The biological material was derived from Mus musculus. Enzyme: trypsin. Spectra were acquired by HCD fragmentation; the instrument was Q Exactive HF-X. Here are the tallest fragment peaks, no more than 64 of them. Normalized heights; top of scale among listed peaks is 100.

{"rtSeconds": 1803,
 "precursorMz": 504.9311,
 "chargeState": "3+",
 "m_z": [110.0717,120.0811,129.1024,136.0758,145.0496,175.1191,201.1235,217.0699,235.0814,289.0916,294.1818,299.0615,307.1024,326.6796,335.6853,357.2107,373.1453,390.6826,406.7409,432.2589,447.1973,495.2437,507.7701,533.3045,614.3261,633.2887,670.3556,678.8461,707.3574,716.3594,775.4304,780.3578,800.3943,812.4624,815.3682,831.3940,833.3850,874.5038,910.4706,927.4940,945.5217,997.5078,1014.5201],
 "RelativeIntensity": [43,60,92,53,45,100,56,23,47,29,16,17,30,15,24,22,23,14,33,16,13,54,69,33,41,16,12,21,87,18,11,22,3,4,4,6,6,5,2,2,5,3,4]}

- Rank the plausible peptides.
  VGENVSDVTPSRPR (99%)

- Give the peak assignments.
  129.1024: a2, 175.1191: y1, 201.1235: int. VT, 357.2107: y6^2, 406.7409: y7^2, 507.7701: y9^2, 614.3261: y11^2, 678.8461: y12^2, 707.3574: y13^2, 910.4706: y8-NH3, 927.4940: y8, 997.5078: y9-NH3